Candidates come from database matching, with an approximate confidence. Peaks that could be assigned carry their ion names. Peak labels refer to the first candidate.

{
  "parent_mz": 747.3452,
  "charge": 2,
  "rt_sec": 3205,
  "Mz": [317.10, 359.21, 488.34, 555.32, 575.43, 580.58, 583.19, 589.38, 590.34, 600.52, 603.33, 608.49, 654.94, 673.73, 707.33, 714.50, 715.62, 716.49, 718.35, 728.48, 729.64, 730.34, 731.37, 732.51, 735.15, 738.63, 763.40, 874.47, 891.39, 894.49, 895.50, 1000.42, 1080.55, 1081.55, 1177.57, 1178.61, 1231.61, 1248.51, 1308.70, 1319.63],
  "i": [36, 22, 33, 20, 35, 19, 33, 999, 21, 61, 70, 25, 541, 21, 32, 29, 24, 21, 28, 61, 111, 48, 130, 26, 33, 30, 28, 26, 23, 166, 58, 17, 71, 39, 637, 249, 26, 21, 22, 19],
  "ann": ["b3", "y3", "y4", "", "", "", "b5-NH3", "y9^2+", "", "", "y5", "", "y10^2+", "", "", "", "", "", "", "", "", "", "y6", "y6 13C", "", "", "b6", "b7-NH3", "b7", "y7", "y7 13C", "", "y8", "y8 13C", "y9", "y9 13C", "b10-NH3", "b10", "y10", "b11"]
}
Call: ANMPWYQDEIAR [confident]
Monoisotopic mass: 1492.6769 Da; Mass error: -0.7 ppm; Matched intensity: 84%; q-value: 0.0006; Measured neutral mass: 1492.676 Da

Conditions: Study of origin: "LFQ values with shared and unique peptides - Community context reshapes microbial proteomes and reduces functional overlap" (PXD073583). Protease used: trypsin. Fragmented by CID. Fragment tolerance: 0.5 m/z.